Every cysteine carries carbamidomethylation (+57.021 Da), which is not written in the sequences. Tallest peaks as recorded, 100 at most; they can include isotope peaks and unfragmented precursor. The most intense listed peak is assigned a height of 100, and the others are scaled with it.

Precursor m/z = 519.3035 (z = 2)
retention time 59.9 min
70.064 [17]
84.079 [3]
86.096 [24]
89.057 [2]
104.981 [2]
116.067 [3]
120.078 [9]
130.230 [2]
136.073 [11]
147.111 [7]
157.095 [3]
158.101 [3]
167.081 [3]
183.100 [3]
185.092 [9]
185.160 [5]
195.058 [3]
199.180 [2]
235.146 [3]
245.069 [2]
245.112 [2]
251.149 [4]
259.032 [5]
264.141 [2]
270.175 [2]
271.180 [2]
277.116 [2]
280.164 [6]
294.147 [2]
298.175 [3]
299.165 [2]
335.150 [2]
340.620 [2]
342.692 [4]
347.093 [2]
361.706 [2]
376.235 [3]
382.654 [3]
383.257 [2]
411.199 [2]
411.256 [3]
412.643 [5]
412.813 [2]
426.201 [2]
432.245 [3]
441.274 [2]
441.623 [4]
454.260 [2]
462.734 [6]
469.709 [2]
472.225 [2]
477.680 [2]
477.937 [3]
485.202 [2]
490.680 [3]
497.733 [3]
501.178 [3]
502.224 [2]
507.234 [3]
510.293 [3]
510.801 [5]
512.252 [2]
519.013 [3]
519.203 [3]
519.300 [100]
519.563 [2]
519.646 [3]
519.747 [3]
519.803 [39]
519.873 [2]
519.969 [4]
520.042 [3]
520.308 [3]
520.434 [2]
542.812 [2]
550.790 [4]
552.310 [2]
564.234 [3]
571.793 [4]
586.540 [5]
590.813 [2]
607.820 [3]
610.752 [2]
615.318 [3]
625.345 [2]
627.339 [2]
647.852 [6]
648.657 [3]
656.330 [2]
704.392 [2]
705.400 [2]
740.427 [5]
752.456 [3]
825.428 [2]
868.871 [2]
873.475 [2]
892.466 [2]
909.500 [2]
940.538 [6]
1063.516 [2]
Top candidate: PSIIHETLK - 95%
Mods: none; Formula: C47H80N12O14; Monoisotopic mass: 1036.5917 Da; Mass error: +0.7 ppm; Explained intensity: 42%; Protein match: Prohibitin (L484_010535, W9R5K3); Residues whose order the peaks leave open: H5-L8
Fragment ions: 519.300 is precursor^2, 86.096 is Imm-L/I, 70.064 is Imm-P, 185.092 is b2, 147.111 is y1, 940.538 is y8, 280.164 is b3-18, 740.427 is y6, 84.079 is Imm-K-17, 298.175 is b3, 167.081 is b2-18, 510.293 is precursor-18^2, 157.095 is a2, 411.256 is b4, 627.339 is y5, 270.175 is a3, 361.706 is y6-18^2, 873.475 is b8-18

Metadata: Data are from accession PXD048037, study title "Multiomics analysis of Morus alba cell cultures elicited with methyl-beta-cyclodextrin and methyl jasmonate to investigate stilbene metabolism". organism=Morus alba. Sample conditions: material: suspension culture cells; extract: total protein, phenol extraction, tryptic digest. Enzyme: trypsin. MS/MS on 6550 iFunnel Q-TOF LC/MS, fragmentation by CID.